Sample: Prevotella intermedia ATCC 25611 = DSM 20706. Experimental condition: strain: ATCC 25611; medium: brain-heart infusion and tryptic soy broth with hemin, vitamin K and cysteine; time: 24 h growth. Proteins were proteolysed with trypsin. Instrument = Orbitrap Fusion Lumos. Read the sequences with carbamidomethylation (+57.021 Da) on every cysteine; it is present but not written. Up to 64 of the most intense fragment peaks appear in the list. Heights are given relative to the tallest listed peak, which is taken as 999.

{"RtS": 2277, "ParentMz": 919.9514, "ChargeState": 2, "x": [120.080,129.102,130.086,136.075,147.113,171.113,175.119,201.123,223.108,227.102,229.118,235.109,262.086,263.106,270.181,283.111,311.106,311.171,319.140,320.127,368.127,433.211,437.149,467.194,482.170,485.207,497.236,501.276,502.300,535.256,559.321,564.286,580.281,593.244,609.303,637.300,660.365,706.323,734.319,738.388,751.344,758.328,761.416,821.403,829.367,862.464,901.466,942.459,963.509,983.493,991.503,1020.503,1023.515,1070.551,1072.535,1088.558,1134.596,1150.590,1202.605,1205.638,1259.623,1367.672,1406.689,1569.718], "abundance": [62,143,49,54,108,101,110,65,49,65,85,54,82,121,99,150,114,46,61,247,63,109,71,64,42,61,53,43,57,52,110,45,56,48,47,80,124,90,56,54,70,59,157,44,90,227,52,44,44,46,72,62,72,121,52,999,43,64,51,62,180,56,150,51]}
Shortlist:
1) IGVM(diox)FGNPETTTGGNALK - very likely, 90%
Modifications: dioxidation on M4
Molecular formula: C78H127N21O28S
Intensity explained: 70%
Protein match: Protein RecA (recA, A0A1P8JJU7)
Taxon: Prevotella intermedia
Precursor neutral mass: 1837.888 Da
Residues the ladder does not order: I1-G2, G14-L17
Ions assigned:
ion	m/z
y11	1088.558
int. GVM(diox)	320.127
y9	862.464
y13	1259.623
y8	761.416
int. M(diox)F-CO	283.111
y14	1406.689
y1-H2O	129.102
y7	660.365
int. VM(diox)	263.106
y11-H2O	1070.551
int. M(diox)F	311.106
y6	559.321
b4	433.211
y1	147.113
b2	171.113
b3	270.181
b6	637.300
y10	991.503
b7	751.344
int. PE	227.102
int. GVM(diox)F	467.194
int. M(diox)FG	368.127
immonium F	120.080
int. FGN	319.140
y5	502.300
b5	580.281
b7-NH3	734.319
int. VM(diox)-CO	235.109
y15	1569.718
y12	1202.605
y1-NH3	130.086
a6	609.303
int. M(diox)FGN	482.170